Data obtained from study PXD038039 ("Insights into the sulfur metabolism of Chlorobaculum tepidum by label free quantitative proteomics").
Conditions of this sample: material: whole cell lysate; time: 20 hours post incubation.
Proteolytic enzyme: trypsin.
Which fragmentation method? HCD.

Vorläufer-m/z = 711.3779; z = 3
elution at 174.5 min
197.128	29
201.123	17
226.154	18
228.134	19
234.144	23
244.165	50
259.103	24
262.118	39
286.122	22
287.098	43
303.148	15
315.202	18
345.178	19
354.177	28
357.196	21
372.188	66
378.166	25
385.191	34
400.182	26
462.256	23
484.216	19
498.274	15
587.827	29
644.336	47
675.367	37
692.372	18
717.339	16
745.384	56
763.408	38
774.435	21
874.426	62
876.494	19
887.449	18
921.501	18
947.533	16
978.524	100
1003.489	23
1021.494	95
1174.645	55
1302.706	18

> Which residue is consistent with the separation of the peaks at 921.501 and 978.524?
Gap of 57.023 observed, consistent with residue mass 57.021 for glycine (G).

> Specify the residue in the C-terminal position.
K, that is, lysine.

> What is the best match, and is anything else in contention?
GGFAPMGVIGAPVGFVNVVESK (prob. 0.99)

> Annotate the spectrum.
234.144 = y2, 462.256 = y4, 675.367 = y6, 774.435 = y7, 921.501 = y8, 978.524 = y9, 1174.645 = y11, 587.827 = y11^2+, 1302.706 = y13, 692.372 = y21^3+, 262.118 = b3, 717.339 = b8, 887.449 = b10, 345.178 = y3-H2O, 286.122 = int. PMG, 385.191 = int. PMGV, 498.274 = int. PMGVI